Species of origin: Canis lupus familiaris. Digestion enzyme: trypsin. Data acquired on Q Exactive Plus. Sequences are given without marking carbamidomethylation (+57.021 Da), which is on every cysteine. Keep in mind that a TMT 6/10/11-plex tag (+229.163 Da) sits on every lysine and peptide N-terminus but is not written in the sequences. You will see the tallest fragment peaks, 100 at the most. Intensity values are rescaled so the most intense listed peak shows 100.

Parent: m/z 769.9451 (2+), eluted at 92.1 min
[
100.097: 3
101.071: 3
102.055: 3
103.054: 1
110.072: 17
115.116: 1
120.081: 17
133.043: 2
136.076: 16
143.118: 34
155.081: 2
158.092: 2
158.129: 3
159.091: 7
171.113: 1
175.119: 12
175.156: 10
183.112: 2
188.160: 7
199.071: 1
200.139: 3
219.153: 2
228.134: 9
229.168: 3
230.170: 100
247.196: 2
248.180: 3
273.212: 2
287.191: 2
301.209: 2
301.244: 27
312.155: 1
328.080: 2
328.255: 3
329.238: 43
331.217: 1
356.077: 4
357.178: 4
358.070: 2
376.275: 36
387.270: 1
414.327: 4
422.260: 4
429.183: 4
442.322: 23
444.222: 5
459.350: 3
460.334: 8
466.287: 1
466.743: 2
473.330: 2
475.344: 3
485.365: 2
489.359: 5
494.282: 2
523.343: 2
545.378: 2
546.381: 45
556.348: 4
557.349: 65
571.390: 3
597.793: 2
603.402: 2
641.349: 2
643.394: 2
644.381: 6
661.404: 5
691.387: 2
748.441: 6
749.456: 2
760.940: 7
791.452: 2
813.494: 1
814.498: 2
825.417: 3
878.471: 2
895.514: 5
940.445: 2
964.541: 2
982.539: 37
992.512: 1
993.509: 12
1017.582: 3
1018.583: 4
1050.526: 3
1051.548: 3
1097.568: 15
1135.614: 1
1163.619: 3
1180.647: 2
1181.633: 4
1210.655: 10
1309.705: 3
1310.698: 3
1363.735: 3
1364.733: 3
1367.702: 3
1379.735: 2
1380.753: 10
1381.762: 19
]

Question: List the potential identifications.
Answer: TVPTYSDGLK
Reliability: 0.99
Runners-up: nothing close

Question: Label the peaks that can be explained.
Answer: y1+ at 376.275, y2+ at 489.359, y3+ at 546.381, y4+ at 661.404, y5+ at 748.441, b1+ at 331.217, b5+ at 791.452, b6+ at 878.471, b7+ at 993.509, b8+ at 1050.526, b9+ at 1163.619, y4-H2O+ at 643.394, y4-NH3+ at 644.381, a9+ at 1135.614, p-H2O++ at 760.940, imm. Y at 136.076, tag ion at 230.170

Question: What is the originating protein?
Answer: Kinetochore associated 1 (KNTC1, A0A8C0TV46), residues 503 to 512.